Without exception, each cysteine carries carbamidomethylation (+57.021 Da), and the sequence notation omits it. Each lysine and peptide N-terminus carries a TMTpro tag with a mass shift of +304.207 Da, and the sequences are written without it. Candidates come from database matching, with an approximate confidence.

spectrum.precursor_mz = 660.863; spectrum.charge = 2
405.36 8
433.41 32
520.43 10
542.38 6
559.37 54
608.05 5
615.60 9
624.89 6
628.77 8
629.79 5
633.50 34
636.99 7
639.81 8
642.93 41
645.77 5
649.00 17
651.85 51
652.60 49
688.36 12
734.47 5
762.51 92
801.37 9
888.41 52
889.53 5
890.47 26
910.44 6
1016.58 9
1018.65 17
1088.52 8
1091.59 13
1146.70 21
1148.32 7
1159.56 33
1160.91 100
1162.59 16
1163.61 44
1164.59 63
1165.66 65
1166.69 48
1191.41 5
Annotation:
559.37,y_4
688.36,y_5
801.37,y_6
888.41,y_7
433.41,b_1
520.43,b_2
633.50,b_3
762.51,b_4
890.47,b_5
1018.65,b_6
1146.70,b_7
542.38,y_4-NH3
615.60,b_3-H2O
405.36,a_1
734.47,a_4
651.85,precursor-H2O(2+)
889.53,y_7 M+1
Putative peptide: QSLEQQQR
Match probability: 0.99
Modifications: only the fixed ones
Molecular formula: C48[13C]7H94N16[15N]2O19
Monoisotopic mass: 1319.7118 Da
Share of listed intensity explained: 44%
Bond coverage: 7 of 7
Protein match: Zinc finger protein 609 (ZNF609, O15014)
Residues: 1012-1019
Measured neutral mass: 1319.711 Da
Order not fixed by the main ion series: none

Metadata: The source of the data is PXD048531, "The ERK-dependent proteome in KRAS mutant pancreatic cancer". Origin (species): Homo sapiens. Sample details: material: cultured cells; health: pancreatic ductal adenocarcinoma (KRAS mutant); extract: total peptides (global proteome); multiplexed conditions: SCH772984 1 uM vs vehicle (DMSO), 1 h and 24 h; fraction: 8. Protease: trypsin. Mass spectrometer Orbitrap Fusion Lumos, fragmentation CID. Fragments were measured at unit resolution, so match them within 0.5 m/z.